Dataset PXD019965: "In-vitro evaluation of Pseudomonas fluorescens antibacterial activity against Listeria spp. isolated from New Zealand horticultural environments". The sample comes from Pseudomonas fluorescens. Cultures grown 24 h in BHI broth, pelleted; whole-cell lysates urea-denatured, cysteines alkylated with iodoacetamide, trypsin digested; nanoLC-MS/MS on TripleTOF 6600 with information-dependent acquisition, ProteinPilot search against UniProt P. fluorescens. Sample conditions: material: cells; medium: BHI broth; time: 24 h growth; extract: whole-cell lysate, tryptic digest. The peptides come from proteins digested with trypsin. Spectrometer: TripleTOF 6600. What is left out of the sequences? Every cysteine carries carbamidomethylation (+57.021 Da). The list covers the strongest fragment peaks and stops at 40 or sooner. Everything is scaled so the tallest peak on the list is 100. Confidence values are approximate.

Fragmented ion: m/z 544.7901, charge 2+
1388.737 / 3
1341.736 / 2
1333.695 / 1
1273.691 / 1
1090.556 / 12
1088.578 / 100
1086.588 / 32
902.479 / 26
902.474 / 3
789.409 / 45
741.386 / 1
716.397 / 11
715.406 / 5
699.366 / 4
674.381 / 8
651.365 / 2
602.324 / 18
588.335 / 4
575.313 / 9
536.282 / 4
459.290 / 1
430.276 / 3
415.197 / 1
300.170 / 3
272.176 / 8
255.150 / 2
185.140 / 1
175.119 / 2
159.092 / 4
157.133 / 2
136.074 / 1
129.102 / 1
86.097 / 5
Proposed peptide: WIDVGTLER, probability 99%
Modifications: none | Theoretical neutral mass: 1087.5662 Da | Precursor mass error: -0.5 ppm | Share of listed intensity explained: 58% | Backbone bonds with an ion: 4 of 8 | Measured neutral mass: 1087.566 Da | Order taken from the database: W1-I2, G5-E8
Annotation: 175.12 (y1), 575.31 (y5), 674.38 (y6), 789.41 (y7), 300.17 (b2), 415.20 (b3), 272.18 (a2), 536.28 (precursor-NH3++), 1088.58 (precursor), 86.10 (immonium L/I), 159.09 (immonium W)